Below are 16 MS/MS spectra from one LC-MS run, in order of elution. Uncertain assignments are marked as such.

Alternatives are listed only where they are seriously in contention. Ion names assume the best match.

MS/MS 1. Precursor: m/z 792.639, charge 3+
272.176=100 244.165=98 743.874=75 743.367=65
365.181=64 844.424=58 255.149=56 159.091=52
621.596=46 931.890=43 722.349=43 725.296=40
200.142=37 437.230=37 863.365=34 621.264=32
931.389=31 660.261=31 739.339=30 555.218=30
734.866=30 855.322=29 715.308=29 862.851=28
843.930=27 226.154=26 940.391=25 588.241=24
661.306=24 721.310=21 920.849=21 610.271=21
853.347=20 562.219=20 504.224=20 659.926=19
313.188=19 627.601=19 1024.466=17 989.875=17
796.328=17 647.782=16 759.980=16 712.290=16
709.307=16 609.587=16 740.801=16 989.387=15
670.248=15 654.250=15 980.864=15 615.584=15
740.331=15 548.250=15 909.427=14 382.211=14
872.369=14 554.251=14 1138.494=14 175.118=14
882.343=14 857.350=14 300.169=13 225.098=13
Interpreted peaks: y2 = 244.17, y5 = 555.22, y6 = 670.25, y8 = 855.32, b2 = 300.17, b3 = 437.23, b8 = 909.43, b9 = 1024.47, b10^2 = 548.25, b15^2 = 853.35, y2-H2O = 226.15, y3-H2O = 313.19, y18-H3PO4^2 = 920.85, y19-H3PO4^2 = 989.39, b9-NH3^2 = 504.22, a2 = 272.18, W immonium = 159.09
Peptide: WLHSGRGDDAS[+79.9663]EEGQN[+0.9840]GS[+79.9663]SPK selected as M+1
Match confidence: 45%

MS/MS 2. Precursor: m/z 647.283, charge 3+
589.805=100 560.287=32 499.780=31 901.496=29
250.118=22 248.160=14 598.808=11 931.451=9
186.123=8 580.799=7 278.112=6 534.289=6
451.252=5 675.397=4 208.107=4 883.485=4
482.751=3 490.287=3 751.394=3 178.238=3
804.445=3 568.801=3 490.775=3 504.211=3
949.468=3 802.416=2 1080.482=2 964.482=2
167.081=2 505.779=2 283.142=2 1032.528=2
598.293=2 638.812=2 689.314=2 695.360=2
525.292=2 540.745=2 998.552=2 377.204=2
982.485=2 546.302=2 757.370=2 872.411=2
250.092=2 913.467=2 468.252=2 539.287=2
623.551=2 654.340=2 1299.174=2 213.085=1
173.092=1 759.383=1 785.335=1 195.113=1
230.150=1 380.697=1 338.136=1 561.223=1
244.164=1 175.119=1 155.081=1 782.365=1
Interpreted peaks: none made
Peptide: none found

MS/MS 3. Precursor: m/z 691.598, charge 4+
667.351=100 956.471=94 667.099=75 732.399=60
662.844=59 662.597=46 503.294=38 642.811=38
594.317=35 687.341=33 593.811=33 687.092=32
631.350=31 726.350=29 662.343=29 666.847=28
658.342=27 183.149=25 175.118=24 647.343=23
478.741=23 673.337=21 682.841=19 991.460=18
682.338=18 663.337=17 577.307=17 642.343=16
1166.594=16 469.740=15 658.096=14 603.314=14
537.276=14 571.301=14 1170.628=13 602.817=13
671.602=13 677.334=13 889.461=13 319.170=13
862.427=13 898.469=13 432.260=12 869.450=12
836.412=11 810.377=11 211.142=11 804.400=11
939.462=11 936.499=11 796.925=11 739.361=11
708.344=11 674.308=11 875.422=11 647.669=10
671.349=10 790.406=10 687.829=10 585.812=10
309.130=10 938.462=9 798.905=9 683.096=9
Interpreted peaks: y1 = 175.12, y3 = 319.17, y4 = 432.26, y5 = 503.29, y6 = 631.35, y7 = 732.40, y8 = 869.45, y9^2 = 478.74, y11 = 1170.63, y11^2 = 585.81, y9-H2O = 938.46, y9-NH3 = 939.46, y9-H2O^2 = 469.74, y11-NH3^2 = 577.31, b6-H3PO4 = 726.35, b8-H3PO4 = 936.50, b9-H3PO4^2 = 537.28, b16-H3PO4^2 = 898.47, parent-H3PO4^4 = 666.85, parent-NH3^4 = 687.09, HGN internal = 309.13, parent-H3PO4^4 13C = 667.10, parent-H3PO4^4 13C2 = 667.35, parent-NH3^4 13C = 687.34
Peptide: EKDRQS[+79.9663]PLHGNHITISHTQAIGSR selected as M+1
Match confidence: 98%
Modified residues: phosphorylation on S6
Chemical formula: C112H185N40O40P
Calculated monoisotopic mass: 2761.3409 Da
Order taken from the database: E1-I13, T14-I15, G22-S23

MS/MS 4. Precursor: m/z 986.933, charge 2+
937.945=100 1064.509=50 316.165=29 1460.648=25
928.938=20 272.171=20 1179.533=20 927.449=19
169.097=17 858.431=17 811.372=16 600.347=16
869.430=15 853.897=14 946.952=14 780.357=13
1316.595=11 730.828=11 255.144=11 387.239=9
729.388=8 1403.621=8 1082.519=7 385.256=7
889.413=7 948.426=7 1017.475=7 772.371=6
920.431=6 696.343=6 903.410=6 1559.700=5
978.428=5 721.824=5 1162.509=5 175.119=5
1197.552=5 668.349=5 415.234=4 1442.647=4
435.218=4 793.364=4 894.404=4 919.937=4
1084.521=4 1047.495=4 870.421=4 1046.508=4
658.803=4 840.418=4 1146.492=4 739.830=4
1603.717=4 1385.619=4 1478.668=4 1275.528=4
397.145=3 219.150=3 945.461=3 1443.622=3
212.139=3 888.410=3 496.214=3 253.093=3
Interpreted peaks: y1 = 175.12, y2 = 272.17, y3 = 385.26, y5 = 600.35, y6 = 729.39, y7 = 858.43, b2 = 169.10, b3 = 316.17, b4 = 415.23, b7 = 696.34, b8 = 811.37, b9 = 948.43, y2-NH3 = 255.14, y7-H2O = 840.42, y8-H3PO4 = 927.45, y9-H3PO4 = 1064.51, y10-H3PO4 = 1179.53, y11-H3PO4 = 1316.60, y11-H3PO4^2 = 658.80, y12-H3PO4 = 1403.62, y13-H3PO4 = 1460.65, y13-H3PO4^2 = 730.83, y14-H3PO4^2 = 780.36, y15-H3PO4^2 = 853.90, y16-H3PO4^2 = 889.41, b8-H2O = 793.36, b11-H3PO4 = 1146.49, b12-H3PO4 = 1275.53, b15-H3PO4 = 1603.72, a4 = 387.24, a7 = 668.35, a9 = 920.43, parent-H3PO4^2 = 937.95, HD internal = 253.09, GSHD internal = 397.15
Peptide: PAFVGSHDHS[+79.9663]EESQLPR
Match confidence: 99%
Modified residues: phosphorylation on S10
Chemical formula: C81H122N25O31P
Calculated monoisotopic mass: 1971.8476 Da
Order taken from the database: P1-A2, G5-H7, S13-Q14

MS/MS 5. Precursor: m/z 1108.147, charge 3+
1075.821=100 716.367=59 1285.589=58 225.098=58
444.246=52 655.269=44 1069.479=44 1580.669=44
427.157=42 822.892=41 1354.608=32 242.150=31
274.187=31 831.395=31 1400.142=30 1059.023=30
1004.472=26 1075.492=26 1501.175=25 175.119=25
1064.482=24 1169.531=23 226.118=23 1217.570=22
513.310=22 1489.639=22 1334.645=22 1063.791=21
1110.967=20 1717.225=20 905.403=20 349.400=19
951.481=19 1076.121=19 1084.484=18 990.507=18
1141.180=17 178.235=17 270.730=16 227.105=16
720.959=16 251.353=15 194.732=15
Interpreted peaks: y1 = 175.12, y2 = 274.19, y6 = 716.37, y7 = 831.40, y14 = 1580.67, y19^2 = 1069.48, y21^2 = 1169.53, b2 = 225.10, y23-H2O^2 = 1285.59, y25-NH3^2 = 1400.14, b15-H3PO4^2 = 822.89, parent-H3PO4^3 = 1075.49, PE internal = 227.11
Peptide: HSS[+79.9663]DIN[+0.9840]HLVTQGRESPEGSYTDDANQEVR
Match confidence: 55%
Other possibilities: HSSDINHLVTQGRES[+79.9663]PEGSYTDDANQEVR selected as M+1 (20%); HSSDINHLVT[+79.9663]QGRESPEGSYTDDANQEVR selected as M+1 (5%)

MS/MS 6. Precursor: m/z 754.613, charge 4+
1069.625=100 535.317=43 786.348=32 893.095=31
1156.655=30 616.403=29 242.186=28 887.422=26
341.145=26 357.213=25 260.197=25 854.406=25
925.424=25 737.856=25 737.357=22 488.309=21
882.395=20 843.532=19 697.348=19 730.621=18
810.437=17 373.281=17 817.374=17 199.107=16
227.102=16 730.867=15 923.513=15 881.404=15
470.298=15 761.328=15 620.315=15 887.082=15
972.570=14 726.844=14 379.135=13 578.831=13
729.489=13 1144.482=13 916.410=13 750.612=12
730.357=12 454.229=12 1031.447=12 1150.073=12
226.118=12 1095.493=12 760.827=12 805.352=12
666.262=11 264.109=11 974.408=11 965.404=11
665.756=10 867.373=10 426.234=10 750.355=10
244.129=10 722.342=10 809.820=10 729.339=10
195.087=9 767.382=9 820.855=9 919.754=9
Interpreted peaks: y2 = 260.20, y3 = 373.28, y4 = 488.31, y5 = 616.40, y6 = 729.49, y7 = 843.53, y8 = 972.57, y9 = 1069.63, y9^2 = 535.32, y10 = 1156.66, y10^2 = 578.83, y23^3 = 887.08, y24^3 = 925.42, b2 = 242.19, b3 = 357.21, b14^2 = 786.35, y4-H2O = 470.30, b4-NH3^2 = 199.11, b6-H3PO4 = 620.32, b14-H3PO4^2 = 737.36, b15-H3PO4^2 = 817.37, b16-H3PO4^2 = 881.40, b17-NH3^2 = 965.40, parent-NH3^4 = 750.36, GH internal = 195.09, PE internal = 227.10, KN[+0.9840] internal = 244.13, PEN internal = 341.15, PENI internal = 454.23, PENIKD internal = 697.35, b14-H3PO4^2 13C = 737.86, parent-NH3^4 13C = 750.61, y23^3 13C = 887.42
Peptide: IKN[+0.9840]GHS[+79.9663]PERPTASDC[+57.0215]QSPENIKDILK
Match confidence: 90%
Modified residues: deamidation on N3, phosphorylation on S6 and carbamidomethylation on C15
Chemical formula: C123H204N37O47PS
Calculated monoisotopic mass: 3014.4169 Da
Order taken from the database: I1-K2, G4-D14, C15-Q16, L25-K26

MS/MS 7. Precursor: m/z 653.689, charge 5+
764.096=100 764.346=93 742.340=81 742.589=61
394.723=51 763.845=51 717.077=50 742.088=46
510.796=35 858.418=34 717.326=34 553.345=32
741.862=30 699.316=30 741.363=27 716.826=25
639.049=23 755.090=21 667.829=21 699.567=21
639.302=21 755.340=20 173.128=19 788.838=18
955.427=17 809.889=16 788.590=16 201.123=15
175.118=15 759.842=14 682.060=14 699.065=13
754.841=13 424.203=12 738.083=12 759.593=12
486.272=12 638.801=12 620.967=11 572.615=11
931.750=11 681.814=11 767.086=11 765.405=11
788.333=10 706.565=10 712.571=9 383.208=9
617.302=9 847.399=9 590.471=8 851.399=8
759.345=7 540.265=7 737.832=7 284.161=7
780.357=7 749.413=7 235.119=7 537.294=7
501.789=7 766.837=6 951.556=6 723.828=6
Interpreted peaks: y1 = 175.12, y6^2 = 394.72, y9^2 = 537.29, y10^2 = 617.30, y11^2 = 667.83, y12^2 = 741.36, y13^2 = 809.89, y13^3 = 540.27, y14^2 = 858.42, y14^3 = 572.62, y18^3 = 780.36, y20^3 = 851.40, b2 = 201.12, b3-H2O = 284.16, a2 = 173.13, y12^2 13C = 741.86
Peptide: ISTAS[+79.9663]GDGRHYC[+57.0215]YPHFTC[+57.0215]AVDTENIRR selected as M+1
Match confidence: 30%
Other possibilities: IST[+79.9663]ASGDGRHYC[+57.0215]YPHFTC[+57.0215]AVDTENIRR selected as M+1 (25%); ISTASGDGRHY[+79.9663]C[+57.0215]YPHFTC[+57.0215]AVDTENIRR selected as M+1 (20%); ISTASGDGRHYC[+57.0215]Y[+79.9663]PHFTC[+57.0215]AVDTENIRR selected as M+1 (5%)

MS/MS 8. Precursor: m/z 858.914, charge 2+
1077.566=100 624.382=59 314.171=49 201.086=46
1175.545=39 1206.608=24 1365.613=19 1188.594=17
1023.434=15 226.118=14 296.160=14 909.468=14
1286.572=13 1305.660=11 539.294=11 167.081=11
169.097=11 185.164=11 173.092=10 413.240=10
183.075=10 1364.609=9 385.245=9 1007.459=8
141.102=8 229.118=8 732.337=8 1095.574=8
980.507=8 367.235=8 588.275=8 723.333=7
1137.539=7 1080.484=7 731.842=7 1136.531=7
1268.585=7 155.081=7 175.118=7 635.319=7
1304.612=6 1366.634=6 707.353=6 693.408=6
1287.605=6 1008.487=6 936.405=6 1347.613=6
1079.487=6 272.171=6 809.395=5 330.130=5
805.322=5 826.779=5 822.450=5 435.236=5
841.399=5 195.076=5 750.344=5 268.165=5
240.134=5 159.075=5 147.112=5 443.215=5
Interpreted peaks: y6 = 624.38, y9 = 1007.46, y11 = 1175.55, y11^2 = 588.28, b2 = 201.09, b3 = 314.17, b4 = 413.24, y7-H3PO4 = 693.41, y8-H3PO4 = 822.45, y10-H3PO4 = 980.51, y11-H3PO4 = 1077.57, y12-H3PO4 = 1206.61, y12-H2O = 1286.57, b2-H2O = 183.08, b3-H2O = 296.16, a2 = 173.09, a4 = 385.25, PA-CO internal = 141.10, AS internal = 159.08, PA internal = 169.10, VE internal = 229.12
Peptide: EALVEPASES[+79.9663]PRPALA
Match confidence: 98%
Modified residues: phosphorylation on S10
Chemical formula: C71H118N19O28P
Calculated monoisotopic mass: 1715.8131 Da
Order taken from the database: E1-A2, P6-A7, S8-S10, P11-A16

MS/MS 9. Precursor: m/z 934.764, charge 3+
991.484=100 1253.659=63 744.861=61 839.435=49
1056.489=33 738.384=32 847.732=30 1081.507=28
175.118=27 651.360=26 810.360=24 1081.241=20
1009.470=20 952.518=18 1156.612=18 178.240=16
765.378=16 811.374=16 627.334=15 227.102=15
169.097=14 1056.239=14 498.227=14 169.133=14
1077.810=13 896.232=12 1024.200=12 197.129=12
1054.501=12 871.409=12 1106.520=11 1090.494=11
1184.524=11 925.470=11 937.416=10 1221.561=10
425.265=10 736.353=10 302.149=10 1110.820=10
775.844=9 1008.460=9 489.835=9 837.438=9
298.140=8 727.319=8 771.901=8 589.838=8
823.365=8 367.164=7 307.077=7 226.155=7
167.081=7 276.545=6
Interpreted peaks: y1 = 175.12, y3 = 425.27, y5 = 651.36, y6 = 738.38, y7 = 839.44, y8 = 952.52, y10 = 1156.61, y11 = 1253.66, y11^2 = 627.33, b2 = 197.13, b8 = 727.32, b9-H3PO4 = 810.36, a2 = 169.13, PAE internal = 298.14, PGF internal = 302.15
Peptide: VPAEGSEGT[+79.9663]PEGQAGTPGFLTSPELHR selected as M+1
Match confidence: 50%
Other possibilities: VPAEGSEGTPEGQAGT[+79.9663]PGFLTSPELHR selected as M+1 (30%); VPAEGS[+79.9663]EGTPEGQAGTPGFLTSPELHR selected as M+1 (10%)

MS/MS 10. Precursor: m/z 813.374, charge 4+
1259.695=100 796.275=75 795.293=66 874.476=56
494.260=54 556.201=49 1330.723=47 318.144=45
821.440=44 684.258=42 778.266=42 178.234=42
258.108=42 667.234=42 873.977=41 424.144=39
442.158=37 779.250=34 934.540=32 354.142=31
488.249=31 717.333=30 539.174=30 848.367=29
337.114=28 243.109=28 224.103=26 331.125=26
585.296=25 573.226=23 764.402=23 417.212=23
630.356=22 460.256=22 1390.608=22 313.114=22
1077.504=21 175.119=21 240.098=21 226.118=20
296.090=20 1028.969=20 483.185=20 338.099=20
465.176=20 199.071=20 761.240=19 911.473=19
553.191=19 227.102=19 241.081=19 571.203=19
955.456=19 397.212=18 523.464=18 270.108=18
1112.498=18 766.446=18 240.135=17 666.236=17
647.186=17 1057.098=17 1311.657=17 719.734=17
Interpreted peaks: y3 = 397.21, y4 = 494.26, y7 = 821.44, y8 = 934.54, y11 = 1259.70, y11^2 = 630.36, y12 = 1330.72, y16^2 = 873.98, y16^2 13C = 874.48
Peptide: M[+15.9949]EDPGS[+79.9663]VLSTAC[+57.0215]GTPGYVAPEVLAQKPYSK selected as M+2
Match confidence: 25%
Other possibilities: M[+15.9949]EDPGSVLSTAC[+57.0215]GT[+79.9663]PGYVAPEVLAQKPYSK selected as M+2 (15%); M[+15.9949]EDPGSVLS[+79.9663]TAC[+57.0215]GTPGYVAPEVLAQKPYSK selected as M+2 (10%)

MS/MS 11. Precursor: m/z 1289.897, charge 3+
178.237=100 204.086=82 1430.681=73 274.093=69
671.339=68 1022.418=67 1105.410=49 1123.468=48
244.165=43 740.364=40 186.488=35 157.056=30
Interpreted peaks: y2 = 244.17, y7 = 671.34, y10 = 1022.42, y11 = 1123.47, b13 = 1430.68, y8-H3PO4 = 740.36
Peptide: LGC[+57.0215]GVELIKDTEDPDDEGEGEDGLSITPSS[+79.9663]PEGGSPK selected as M+1
Match confidence: 55%

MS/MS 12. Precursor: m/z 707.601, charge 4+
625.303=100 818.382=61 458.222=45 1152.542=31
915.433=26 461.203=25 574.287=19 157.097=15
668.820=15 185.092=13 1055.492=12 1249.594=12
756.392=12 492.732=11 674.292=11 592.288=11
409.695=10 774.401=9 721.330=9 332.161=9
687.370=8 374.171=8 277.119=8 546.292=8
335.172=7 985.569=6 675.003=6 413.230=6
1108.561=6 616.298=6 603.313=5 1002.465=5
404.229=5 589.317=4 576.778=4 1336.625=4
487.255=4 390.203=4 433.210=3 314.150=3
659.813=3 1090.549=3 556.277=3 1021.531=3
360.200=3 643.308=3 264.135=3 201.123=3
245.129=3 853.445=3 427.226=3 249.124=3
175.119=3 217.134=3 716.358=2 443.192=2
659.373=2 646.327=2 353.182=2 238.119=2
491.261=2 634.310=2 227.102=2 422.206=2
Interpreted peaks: none made
Peptide: unidentified

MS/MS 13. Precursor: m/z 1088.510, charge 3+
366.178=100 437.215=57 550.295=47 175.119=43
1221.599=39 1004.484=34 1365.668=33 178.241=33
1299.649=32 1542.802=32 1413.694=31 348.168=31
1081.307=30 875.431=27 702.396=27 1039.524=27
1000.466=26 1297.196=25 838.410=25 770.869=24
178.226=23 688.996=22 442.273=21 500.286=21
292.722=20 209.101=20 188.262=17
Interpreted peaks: y1 = 175.12, y7 = 875.43, y8 = 1004.48, b3 = 366.18, b4 = 437.22, b5 = 550.30, y12-H3PO4 = 1413.69, b3-H2O = 348.17, HA internal = 209.10
Peptide: LDHALSSPSSPC[+57.0215]EEIKNLS[+79.9663]LEAIQLC[+57.0215]DR selected as M+1
Match confidence: 70%
Other possibilities: LDHALSSPSS[+79.9663]PC[+57.0215]EEIKNLSLEAIQLC[+57.0215]DR selected as M+1 (10%); LDHALSS[+79.9663]PSSPC[+57.0215]EEIKNLSLEAIQLC[+57.0215]DR selected as M+1 (10%)

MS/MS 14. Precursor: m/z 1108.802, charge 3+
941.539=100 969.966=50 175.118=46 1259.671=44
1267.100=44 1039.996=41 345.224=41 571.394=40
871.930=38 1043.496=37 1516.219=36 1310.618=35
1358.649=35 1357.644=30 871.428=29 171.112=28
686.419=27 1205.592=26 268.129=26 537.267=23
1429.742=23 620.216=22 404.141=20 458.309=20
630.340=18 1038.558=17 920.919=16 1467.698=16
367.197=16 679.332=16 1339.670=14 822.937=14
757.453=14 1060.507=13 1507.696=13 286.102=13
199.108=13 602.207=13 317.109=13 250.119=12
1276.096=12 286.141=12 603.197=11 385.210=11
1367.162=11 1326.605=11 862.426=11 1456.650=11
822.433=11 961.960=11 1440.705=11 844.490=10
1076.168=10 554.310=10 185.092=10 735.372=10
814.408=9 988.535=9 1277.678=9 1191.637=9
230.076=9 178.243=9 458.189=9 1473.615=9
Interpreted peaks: y1 = 175.12, y3 = 345.22, y4 = 458.31, y5 = 571.39, y6 = 686.42, y7 = 757.45, y8 = 844.49, y9 = 941.54, y11 = 1205.59, b6 = 620.22, y11-H3PO4^2 = 554.31, y17-NH3^2 = 920.92, b3-H2O = 286.10, b6-H2O = 602.21, b6-NH3 = 603.20, GVE-H2O internal = 268.13, GVE internal = 286.14, SND internal = 317.11, PSTV internal = 385.21, SSND internal = 404.14
Peptide: DTSSNDINGGVEPT[+79.9663]PSTVS[+79.9663]TPS[+79.9663]PSADLLGLR
Match confidence: 20%
Other possibilities: DTSSNDINGGVEPTPSTVS[+79.9663]T[+79.9663]PS[+79.9663]PSADLLGLR (15%); DTSSNDINGGVEPT[+79.9663]PSTVST[+79.9663]PS[+79.9663]PSADLLGLR (15%); DTSSNDINGGVEPTPST[+79.9663]VST[+79.9663]PS[+79.9663]PSADLLGLR (5%)

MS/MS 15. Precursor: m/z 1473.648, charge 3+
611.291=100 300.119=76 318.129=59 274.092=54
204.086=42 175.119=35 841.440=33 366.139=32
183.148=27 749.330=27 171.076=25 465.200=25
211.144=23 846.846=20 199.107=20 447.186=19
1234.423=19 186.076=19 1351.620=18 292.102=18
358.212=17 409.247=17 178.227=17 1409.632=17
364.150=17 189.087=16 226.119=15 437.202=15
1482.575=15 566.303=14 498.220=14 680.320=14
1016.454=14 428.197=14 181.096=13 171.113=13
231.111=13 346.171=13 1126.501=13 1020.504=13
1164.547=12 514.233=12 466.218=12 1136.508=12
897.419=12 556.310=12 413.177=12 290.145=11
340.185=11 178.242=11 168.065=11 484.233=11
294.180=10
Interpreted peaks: y1 = 175.12, y2 = 290.15, y4 = 514.23, y5 = 611.29, b2 = 189.09, b3 = 318.13, b4 = 465.20, b9 = 1020.50, b11 = 1164.55, b2-H2O = 171.08, b3-H2O = 300.12, b4-H2O = 447.19, a4 = 437.20, PLE internal = 340.19, PLF internal = 358.21, SEF internal = 364.15, PTPL internal = 409.25, PVAC[+57.0215] internal = 428.20, PTPLF internal = 556.31
Peptide: TSEFPTPLFSGPLEPVAC[+57.0215]GSVISEGS[+79.9663]PLTEQEESS[+79.9663]PSHDR selected as M+1
Match confidence: 40%
Other possibilities: TSEFPTPLFSGPLEPVAC[+57.0215]GSVIS[+79.9663]EGSPLTEQEESS[+79.9663]PSHDR selected as M+1 (10%); TSEFPTPLFSGPLEPVAC[+57.0215]GS[+79.9663]VISEGSPLTEQEESS[+79.9663]PSHDR selected as M+1 (10%); TSEFPTPLFSGPLEPVAC[+57.0215]GSVISEGSPLT[+79.9663]EQEESS[+79.9663]PSHDR selected as M+1 (5%)

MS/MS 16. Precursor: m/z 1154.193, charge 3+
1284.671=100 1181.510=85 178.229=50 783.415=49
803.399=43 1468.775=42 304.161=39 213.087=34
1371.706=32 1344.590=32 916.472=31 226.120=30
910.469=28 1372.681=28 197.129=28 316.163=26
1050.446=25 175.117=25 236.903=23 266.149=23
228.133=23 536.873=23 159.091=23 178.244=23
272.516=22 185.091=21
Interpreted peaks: y1 = 175.12, y2 = 304.16, y6 = 803.40, y7 = 916.47, y11 = 1284.67, y12 = 1371.71, y13 = 1468.78, y14^2 = 783.42, GGL internal = 228.13, PFA internal = 316.16
Peptide: S[+79.9663]GHLGSGEGGN[+0.9840]GGLPFAAC[+57.0215]SPPSPSALIQELEER selected as M+1
Match confidence: 35%
Other possibilities: S[+79.9663]GHLGSGEGGNGGLPFAAC[+57.0215]SPPSPSALIQELEER selected as M+2 (15%); SGHLGS[+79.9663]GEGGNGGLPFAAC[+57.0215]SPPSPSALIQELEER selected as M+2 (5%); SGHLGSGEGGNGGLPFAAC[+57.0215]S[+79.9663]PPSPSALIQELEER selected as M+2 (5%)

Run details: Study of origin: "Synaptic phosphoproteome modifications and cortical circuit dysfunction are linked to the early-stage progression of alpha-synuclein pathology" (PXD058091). This one is from Mus musculus. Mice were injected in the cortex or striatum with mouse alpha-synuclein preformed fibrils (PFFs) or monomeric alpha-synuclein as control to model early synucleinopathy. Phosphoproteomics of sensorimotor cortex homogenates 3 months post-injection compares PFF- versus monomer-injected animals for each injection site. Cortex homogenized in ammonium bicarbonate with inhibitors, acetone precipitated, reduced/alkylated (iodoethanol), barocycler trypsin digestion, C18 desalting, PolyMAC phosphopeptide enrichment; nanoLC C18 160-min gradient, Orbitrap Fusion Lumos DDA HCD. Experimental condition: strain: C57; material: sensorimotor cortex homogenate; treatment: alpha-synuclein preformed fibrils; time: 3 months post-injection; extract: phosphopeptide enrichment (PolyMAC). Protease for the digest: trypsin. Instrument: Orbitrap Fusion Lumos, HCD.